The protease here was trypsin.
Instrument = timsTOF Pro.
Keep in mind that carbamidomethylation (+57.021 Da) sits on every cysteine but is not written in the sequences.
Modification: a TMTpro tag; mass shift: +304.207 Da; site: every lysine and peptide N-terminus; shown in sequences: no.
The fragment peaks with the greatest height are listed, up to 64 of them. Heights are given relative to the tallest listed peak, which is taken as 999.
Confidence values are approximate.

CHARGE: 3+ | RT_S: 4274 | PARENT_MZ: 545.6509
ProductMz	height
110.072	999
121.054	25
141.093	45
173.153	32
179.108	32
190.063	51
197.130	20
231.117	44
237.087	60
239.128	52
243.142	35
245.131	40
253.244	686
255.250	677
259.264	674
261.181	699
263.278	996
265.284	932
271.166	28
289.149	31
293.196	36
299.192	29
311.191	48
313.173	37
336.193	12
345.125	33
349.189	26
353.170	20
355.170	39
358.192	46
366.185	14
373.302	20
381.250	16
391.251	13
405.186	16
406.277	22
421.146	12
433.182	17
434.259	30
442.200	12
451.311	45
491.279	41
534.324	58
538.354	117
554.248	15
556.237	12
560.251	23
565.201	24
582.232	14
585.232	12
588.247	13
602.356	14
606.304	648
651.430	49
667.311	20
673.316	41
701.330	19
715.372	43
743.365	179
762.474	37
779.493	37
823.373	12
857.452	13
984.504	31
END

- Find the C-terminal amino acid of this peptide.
  Lysine (K).

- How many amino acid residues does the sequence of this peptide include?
  Peptide length = 9 residues.

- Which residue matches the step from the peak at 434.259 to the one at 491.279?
  Delta = 57.020; match: glycine (G) (residue mass 57.021).

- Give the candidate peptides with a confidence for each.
  EGDHLQLSK, probability 99%

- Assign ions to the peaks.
  110.072	Imm-H
381.250	y4-18^2
434.259	b1
451.311	y1
491.279	b2
538.354	y2
606.304	b3
651.430	y3
715.372	a4
743.365	b4
762.474	y4-17
779.493	y4
984.504	b6